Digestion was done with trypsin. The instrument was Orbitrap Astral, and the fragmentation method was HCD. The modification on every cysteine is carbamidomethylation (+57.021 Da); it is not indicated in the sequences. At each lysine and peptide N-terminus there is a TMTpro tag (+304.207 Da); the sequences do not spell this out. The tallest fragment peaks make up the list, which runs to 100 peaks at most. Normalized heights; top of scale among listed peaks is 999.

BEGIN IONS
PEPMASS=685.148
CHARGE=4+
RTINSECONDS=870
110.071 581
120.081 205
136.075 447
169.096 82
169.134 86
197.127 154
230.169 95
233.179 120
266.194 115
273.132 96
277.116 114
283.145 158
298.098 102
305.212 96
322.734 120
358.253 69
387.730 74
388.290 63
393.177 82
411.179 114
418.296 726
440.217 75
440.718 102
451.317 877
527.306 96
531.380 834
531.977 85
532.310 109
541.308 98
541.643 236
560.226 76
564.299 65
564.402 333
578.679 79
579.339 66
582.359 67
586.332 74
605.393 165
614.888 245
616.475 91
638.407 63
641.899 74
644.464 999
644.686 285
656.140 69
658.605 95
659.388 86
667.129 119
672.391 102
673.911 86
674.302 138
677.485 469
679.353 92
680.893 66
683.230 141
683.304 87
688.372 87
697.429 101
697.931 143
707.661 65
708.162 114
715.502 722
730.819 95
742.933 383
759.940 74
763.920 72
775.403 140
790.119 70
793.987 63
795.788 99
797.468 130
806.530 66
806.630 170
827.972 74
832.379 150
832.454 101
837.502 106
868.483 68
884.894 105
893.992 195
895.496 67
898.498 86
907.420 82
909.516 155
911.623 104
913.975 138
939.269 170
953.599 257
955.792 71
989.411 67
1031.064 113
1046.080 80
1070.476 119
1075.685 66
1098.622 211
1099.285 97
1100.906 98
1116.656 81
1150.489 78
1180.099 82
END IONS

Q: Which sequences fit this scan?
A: LLLAPVYHCLHYFELLK
Probability correct: 0.99
Competing matches: none close

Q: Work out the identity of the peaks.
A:
110.07  Imm-H
120.08  Imm-F
136.08  Imm-Y
169.10  internal AP
169.13  internal PV-CO
197.13  internal PV
277.12  internal FE
298.10  internal HC
305.21  intact tag
411.18  internal HCL
418.30  b1
451.32  y1
531.38  b2
541.31  b11+++
560.23  internal VYHC
564.40  y2
616.48  a3
644.46  b3
644.69  b13+++
677.49  y3
680.89  p-NH3++++
715.50  b4
742.93  b10++
763.92  y9++
806.53  y4
832.45  y10++
911.62  b6
913.98  y11++
953.60  y5
1116.66  y6

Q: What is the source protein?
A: Son of sevenless homolog 1 (SOS1, Q07889), residues 342 to 358.

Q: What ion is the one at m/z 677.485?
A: It is y3 at m/z 677.485: the last 3 residues (LLK), charge 1+.